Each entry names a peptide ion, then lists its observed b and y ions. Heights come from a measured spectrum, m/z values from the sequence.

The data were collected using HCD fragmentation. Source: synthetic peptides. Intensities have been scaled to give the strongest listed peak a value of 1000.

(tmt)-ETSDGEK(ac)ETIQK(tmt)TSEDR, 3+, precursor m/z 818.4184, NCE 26
175.119[660] <y1> / 290.146[320] <y2> / 359.213[120] <b1> / 460.260[50] <b2> / 506.221[40] <y4> / 509.748[130] <b7++> / 546.796[70] <y7++> / 547.292[50] <b3> / 574.269[80] <b8++> / 603.338[50] <y8++> /
607.268[60] <y5> / 653.862[290] <y9++> / 662.319[530] <b4> / 718.383[80] <y10++> / 803.436[510] <y11++> / 848.383[140] <b6> / 896.468[1000] <y13++> / 923.994[80] <b12++> / 974.517[70] <b13++> / 997.497[60] <y15++> /
1018.489[50] <b7> / 1048.021[120] <y16++> / 1082.555[280] <b15++> / 1140.068[770] <b16++> / 1147.532[90] <b8>

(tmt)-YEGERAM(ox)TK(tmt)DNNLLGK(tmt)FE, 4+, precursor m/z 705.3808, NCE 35
295.129[95] <y2> / 393.234[95] <b1> / 411.750[48] <y5++> / 432.724[190] <b5++> / 522.276[238] <b2> / 552.620[524] <b10+++> / 579.298[48] <b3> / 590.635[48] <b11+++> / 628.649[238] <b12+++> / 652.387[143] <y3> /
666.344[286] <b13+++> / 704.038[190] <b14+++> / 708.340[143] <b4> / 709.408[1000] <y4> / 766.416[48] <y16+++> / 818.477[333] <y10++> / 822.492[524] <y5> / 864.441[48] <b5> / 869.001[48] <y11++> / 935.576[95] <y6> /
1163.662[143] <y8>

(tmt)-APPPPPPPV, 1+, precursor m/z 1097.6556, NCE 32
215.139[110] <y2> / 301.207[70] <b1> / 312.192[410] <y3> / 398.260[120] <b2> / 409.245[1000] <y4> / 495.313[40] <b3> / 506.297[690] <y5> / 592.366[20] <b4> / 603.350[950] <y6> / 700.403[170] <y7> /
797.456[170] <y8>

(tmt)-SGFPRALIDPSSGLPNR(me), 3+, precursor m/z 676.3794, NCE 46
189.135[620] <y1> / 303.178[30] <y2> / 317.202[100] <b1> / 374.224[300] <b2> / 387.727[350] <b5++> / 400.230[260] <y3> / 423.245[100] <b6++> / 479.787[170] <b7++> / 513.314[50] <y4> / 521.292[990] <b3> /
536.329[100] <b8++> / 570.336[90] <y5> / 593.843[1000] <b9++> / 618.345[20] <b4> / 642.369[30] <b10++> / 657.368[110] <y6> / 685.885[30] <b11++> / 744.400[140] <y7> / 757.912[90] <b13++> / 774.446[20] <b5> /
841.453[920] <y8> / 956.480[40] <y9> / 958.567[90] <b7> / 1069.564[20] <y10> / 1186.678[90] <b9> / 1253.685[20] <y12>

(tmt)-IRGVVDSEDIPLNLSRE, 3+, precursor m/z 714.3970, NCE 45
148.060[40] <y1> / 250.181[100] <b2++> / 278.692[130] <b3++> / 304.162[80] <y2> / 328.226[70] <b4++> / 343.254[140] <b1> / 377.760[80] <b5++> / 391.194[130] <y3> / 435.274[1000] <b6++> / 471.274[20] <y8++> /
478.790[110] <b7++> / 499.355[70] <b2> / 504.278[110] <y4> / 543.311[180] <b8++> / 556.377[30] <b3> / 600.825[720] <b9++> / 618.321[270] <y5> / 655.445[50] <b4> / 657.367[30] <b10++> / 705.893[10] <b11++> /
731.405[230] <y6> / 754.514[40] <b5> / 828.457[400] <y7> / 869.541[230] <b6> / 941.541[90] <y8> / 956.573[30] <b7> / 1056.568[30] <y9> / 1085.615[40] <b8> / 1185.611[10] <y10> / 1200.642[170] <b9> /
1272.643[10] <y11>

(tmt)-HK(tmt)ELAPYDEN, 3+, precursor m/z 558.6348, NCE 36
133.061[150] <y1> / 362.747[30] <b2++> / 367.229[20] <b1> / 427.268[240] <b3++> / 483.810[400] <b4++> / 519.329[1000] <b5++> / 567.855[60] <b6++> / 637.246[10] <y5> / 649.387[80] <b7++> / 706.901[320] <b8++> /
771.422[40] <b9++> / 1037.651[20] <b5>